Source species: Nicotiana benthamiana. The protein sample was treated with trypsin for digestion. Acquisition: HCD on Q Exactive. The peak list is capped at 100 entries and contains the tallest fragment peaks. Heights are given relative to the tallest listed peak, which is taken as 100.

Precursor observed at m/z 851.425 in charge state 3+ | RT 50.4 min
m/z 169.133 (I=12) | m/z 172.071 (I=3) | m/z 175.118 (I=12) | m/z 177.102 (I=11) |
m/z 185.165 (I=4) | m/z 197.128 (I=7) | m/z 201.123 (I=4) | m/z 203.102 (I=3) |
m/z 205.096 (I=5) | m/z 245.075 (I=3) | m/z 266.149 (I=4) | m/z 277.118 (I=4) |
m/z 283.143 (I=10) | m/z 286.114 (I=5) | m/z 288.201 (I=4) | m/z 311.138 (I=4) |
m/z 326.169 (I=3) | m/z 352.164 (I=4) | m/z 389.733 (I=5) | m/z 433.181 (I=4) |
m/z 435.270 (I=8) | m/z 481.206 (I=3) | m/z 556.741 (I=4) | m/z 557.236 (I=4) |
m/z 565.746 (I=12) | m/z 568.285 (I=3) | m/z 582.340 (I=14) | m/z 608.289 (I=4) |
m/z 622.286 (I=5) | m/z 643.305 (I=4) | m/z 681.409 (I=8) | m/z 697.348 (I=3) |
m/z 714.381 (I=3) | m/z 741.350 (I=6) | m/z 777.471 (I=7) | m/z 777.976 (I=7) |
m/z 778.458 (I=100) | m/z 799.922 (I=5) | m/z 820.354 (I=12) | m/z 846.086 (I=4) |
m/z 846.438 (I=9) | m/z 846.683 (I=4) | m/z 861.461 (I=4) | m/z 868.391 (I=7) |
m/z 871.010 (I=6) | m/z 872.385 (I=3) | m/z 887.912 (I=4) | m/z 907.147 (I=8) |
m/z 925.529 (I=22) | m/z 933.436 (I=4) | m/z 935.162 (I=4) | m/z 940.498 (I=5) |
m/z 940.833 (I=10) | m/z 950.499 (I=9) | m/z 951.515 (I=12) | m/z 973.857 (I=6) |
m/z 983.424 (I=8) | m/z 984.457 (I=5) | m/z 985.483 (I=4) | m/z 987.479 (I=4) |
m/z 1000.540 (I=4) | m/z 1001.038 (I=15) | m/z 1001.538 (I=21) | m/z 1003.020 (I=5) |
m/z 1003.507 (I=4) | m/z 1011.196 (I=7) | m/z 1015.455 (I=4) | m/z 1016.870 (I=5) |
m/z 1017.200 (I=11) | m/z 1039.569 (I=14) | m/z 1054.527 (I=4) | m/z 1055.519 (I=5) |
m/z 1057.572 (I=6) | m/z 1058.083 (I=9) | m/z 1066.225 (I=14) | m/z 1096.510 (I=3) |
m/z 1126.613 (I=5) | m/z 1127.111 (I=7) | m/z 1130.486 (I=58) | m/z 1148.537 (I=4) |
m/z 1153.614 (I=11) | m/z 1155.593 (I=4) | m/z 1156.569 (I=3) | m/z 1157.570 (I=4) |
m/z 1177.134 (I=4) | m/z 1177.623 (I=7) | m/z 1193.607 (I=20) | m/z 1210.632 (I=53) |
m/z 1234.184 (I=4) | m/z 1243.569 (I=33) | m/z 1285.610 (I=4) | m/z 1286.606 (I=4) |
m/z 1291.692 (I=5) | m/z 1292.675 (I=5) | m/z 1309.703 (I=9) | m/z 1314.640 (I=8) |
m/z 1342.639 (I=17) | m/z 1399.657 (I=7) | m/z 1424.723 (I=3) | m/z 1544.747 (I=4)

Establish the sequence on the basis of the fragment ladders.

The precursor has m/z 851.425 and charge 3+, which gives a neutral mass of 2551.253 Da.

y ions read from the C-terminal end; the starting point is water plus a proton (19.018):
y1 175.118: +156.100 = R
y2 288.201: +113.083 = L/I
y3 435.270: +147.069 = F
y4 582.340: +147.070 = F
y5 681.409: +99.069 = V
y6 778.458: +97.049 = P
y7 925.529: +147.071 = F
y8 1039.569: +114.040 = N
y9 1153.614: +114.045 = N
y10 1210.632: +57.018 = G
y11 1309.703: +99.071 = V
Spacing between the final y ion and MH+: 1242.56 = an open gap

Starting from a proton (1.007), the b series reads from the N-terminus:
b2 311.138: +310.131 = a gap that could be F + Y
b4 568.285: +257.147 = a gap that could be E + K, or R + T
b ion 868.391: +300.106 = a gap that could be H + Y, or N + W
b ion 1015.455: +147.064 = F
b ion 1130.486: +115.031 = D
b ion 1243.569: +113.083 = L/I
b ion 1342.639: +99.070 = V
b ion 1399.657: +57.018 = G

These singly charged ions give only part of the sequence: [310.131 Da][257.147 Da][300.106 Da]FDLVGNNFPVFFLR. Leu and Ile weigh the same, so both are written L.

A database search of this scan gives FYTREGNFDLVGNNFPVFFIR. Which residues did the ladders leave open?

310.131: FY, 310.132 by calculation
257.147: TR, 257.149 by calculation
300.106: EGN, 300.107 by calculation
Calculated mass 2551.265 Da; observed 2551.253 Da.

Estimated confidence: strong
Assignments: y1 +R 175.118, y2 +I 288.201, y3 +F 435.270, y4 +F 582.340, y5 +V 681.409, y6 +P 778.458, y6²⁺ 389.733, y7 +F 925.529, y8 +N 1039.569, y9 +N 1153.614, y10 +G 1210.632, y11 +V 1309.703, b2 +FY 311.138, b4 +TR 568.285, b7 +EGN 868.391, b8 +F 1015.455, b9 +D 1130.486, b9²⁺ 565.746, b10 +L 1243.569, b10²⁺ 622.286, b11 +V 1342.639, b12 +G 1399.657, b15²⁺ +NNF 887.912, y10-NH3 1193.607, y11-NH3 1292.675, b9-H2O²⁺ 556.741, b9-NH3²⁺ 557.236, a2 283.143, a11 1314.640, internal-PV-CO 169.133, internal-GN 172.071, internal-PV 197.128, internal-GNN 286.114, internal-GNNF 433.181